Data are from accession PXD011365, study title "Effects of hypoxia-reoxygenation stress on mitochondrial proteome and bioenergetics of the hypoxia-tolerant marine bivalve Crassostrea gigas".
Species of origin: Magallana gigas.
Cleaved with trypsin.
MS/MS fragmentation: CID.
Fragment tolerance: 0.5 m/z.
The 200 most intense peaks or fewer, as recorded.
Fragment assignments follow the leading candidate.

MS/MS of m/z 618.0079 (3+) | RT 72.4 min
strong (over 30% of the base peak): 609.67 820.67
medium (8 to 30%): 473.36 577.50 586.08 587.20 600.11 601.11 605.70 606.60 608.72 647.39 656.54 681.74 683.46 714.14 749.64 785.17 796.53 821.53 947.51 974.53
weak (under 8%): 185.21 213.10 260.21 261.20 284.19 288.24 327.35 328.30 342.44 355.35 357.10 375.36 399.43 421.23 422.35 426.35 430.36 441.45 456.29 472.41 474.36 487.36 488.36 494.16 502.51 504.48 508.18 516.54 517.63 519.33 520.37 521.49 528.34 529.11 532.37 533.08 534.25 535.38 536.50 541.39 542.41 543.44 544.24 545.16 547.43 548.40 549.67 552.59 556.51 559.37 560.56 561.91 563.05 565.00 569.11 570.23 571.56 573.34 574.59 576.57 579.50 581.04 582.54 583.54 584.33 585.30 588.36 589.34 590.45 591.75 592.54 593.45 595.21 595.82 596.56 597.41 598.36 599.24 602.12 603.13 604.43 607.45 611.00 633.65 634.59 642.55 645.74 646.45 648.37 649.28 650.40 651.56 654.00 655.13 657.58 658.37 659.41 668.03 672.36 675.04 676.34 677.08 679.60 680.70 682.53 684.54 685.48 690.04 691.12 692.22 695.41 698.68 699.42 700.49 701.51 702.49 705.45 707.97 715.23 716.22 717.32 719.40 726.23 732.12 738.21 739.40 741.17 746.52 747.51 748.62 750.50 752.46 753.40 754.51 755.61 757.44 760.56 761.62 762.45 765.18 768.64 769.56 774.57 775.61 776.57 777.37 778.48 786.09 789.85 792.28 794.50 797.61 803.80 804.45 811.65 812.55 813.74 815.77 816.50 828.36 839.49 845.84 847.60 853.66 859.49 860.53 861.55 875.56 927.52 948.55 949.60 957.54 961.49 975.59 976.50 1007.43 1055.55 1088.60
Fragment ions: 288.24 is y2 +IR, 473.36 is y4 +GQ, 683.46 is y6 +PI, 577.50 is y10++, 656.54 is y12++ +GT, 714.14 is y13++ +D, 749.64 is y14++ +A, 785.17 is y15++ +A, 820.67 is y16++ +A, 355.35 is b4, 426.35 is b5 +A, 541.39 is b6 +D, 598.36 is b7 +G, 699.42 is b8 +T, 796.53 is b9 +P, 1055.55 is b11 +MK, 647.39 is y12-H2O++, 474.36 is y4 M+1, 542.41 is b6 M+1, 684.54 is y6 M+1
Sequence: LVAAADGTPMKNPIGQIR
Posterior probability: 99%
Modified residues: none | Elemental formula: C80H138N24O24S | Monoisotopic mass: 1851.0037 Da | Precursor mass error: -1.0 ppm | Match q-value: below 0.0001 | Order not shown by the fragments: L1-V2, M10-K11, P13-I14, G15-Q16, I17-R18